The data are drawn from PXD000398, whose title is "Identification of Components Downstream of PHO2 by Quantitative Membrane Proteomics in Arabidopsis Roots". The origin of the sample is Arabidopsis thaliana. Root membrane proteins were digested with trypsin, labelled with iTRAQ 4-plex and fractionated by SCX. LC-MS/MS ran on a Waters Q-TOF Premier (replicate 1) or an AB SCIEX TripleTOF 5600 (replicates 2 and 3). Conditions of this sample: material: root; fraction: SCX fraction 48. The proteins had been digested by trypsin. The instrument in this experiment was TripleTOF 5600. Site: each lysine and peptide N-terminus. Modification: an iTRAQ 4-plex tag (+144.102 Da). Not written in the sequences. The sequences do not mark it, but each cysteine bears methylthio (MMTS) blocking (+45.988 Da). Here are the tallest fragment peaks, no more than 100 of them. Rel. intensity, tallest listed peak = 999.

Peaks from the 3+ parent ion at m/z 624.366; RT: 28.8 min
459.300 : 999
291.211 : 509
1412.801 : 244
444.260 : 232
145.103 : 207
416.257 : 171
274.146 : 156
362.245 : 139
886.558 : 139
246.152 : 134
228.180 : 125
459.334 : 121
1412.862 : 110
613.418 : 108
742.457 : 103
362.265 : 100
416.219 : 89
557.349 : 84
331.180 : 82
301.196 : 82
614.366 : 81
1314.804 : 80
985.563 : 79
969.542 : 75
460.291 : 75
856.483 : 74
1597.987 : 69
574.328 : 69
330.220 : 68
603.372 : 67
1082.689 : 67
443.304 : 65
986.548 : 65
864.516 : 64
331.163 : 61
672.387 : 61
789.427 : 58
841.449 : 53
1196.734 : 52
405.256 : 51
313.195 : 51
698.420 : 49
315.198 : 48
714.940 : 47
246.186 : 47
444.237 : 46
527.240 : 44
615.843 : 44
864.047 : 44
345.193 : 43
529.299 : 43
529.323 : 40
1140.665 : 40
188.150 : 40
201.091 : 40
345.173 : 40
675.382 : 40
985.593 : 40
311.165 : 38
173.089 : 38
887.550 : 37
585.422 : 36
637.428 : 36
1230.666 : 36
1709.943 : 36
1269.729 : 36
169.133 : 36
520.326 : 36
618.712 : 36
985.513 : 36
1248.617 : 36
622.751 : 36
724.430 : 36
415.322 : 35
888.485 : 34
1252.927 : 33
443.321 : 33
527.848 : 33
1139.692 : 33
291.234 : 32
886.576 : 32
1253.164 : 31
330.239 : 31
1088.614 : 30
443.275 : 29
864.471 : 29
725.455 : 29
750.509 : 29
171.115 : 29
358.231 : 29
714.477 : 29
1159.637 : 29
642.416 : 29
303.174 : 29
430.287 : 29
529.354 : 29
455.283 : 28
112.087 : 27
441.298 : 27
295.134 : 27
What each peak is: 459.300 = y3 | 291.211 = y1 | 1412.801 = b11 | 444.260 = b3 | 416.257 = a3 | 362.245 = y2 | 886.558 = b6 | 557.349 = b4 | 331.180 = b2 | 614.366 = b5 | 985.563 = y8 | 574.328 = y4 | 1082.689 = b8 | 789.427 = y6 | 1196.734 = b9 | 675.382 = y5 | 888.485 = y7 | 171.115 = internal GI | 303.174 = a2 | 441.298 = y3-H2O
Candidate: EGILGKPVNTDPAK
Reliability: almost certain
PTMs: only the fixed ones
Chemical formula: C75[13C]9H143N20[15N]3O24
Theoretical neutral mass: 1870.0889 Da
Matched intensity: 43%
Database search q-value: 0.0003
Observed mass: 1870.076 Da
Stretches of unproven order: E1-G2